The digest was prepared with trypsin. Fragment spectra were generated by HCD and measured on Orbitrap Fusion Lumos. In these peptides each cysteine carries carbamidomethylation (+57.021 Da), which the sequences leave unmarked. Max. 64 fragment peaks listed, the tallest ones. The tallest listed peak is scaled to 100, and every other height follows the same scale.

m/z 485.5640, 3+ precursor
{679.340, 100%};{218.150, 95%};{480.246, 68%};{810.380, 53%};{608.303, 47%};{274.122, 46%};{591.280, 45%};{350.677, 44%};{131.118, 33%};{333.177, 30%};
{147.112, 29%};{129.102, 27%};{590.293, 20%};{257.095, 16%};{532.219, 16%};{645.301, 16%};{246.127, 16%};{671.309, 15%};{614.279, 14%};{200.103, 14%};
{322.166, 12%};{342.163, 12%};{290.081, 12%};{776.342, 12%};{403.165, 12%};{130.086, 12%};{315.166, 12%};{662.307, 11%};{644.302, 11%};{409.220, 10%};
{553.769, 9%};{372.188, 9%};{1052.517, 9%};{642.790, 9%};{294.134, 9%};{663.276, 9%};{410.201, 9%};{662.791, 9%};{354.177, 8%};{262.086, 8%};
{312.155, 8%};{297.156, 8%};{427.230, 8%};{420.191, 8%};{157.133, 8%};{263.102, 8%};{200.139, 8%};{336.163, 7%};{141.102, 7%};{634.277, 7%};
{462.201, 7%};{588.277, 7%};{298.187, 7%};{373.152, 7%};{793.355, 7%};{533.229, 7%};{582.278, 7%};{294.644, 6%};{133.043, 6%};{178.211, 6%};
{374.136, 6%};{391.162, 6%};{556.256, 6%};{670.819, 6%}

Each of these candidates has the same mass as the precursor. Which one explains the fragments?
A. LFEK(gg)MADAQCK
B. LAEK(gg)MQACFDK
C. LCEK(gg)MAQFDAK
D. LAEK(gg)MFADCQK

Candidate C, LCEK(gg)MAQFDAK. Matched ions (b and y): 2 for A, 2 for B, 13 for C and 2 for D.

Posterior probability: 99%
Fragment ions:
| m/z | ion |
|---|---|
| 129.102 | y1-H2O |
| 130.086 | y1-NH3 |
| 133.043 | imm(C(cam)) |
| 147.112 | y1 |
| 200.103 | internal AQ |
| 200.139 | y2-H2O |
| 218.150 | y2 |
| 246.127 | a2 |
| 262.086 | internal CE-CO |
| 263.102 | internal FD |
| 274.122 | b2 |
| 290.081 | internal CE |
| 315.166 | y3-H2O |
| 333.177 | y3 |
| 354.177 | internal EK(gg)-H2O |
| 372.188 | internal EK(gg) |
| 391.162 | internal QFD |
| 403.165 | b3 |
| 462.201 | internal AQFD |
| 480.246 | y4 |
| 532.219 | internal CEK(gg) |
| 582.278 | y9-H2O++ |
| 590.293 | y5-H2O |
| 591.280 | y9++ |
| 608.303 | y5 |
| 645.301 | b4 |
| 662.307 | y6-NH3 |
| 662.791 | y10-NH3++ |
| 679.340 | y6 |
| 776.342 | b5 |
| 793.355 | y7-NH3 |
| 810.380 | y7 |
| 1052.517 | y8 |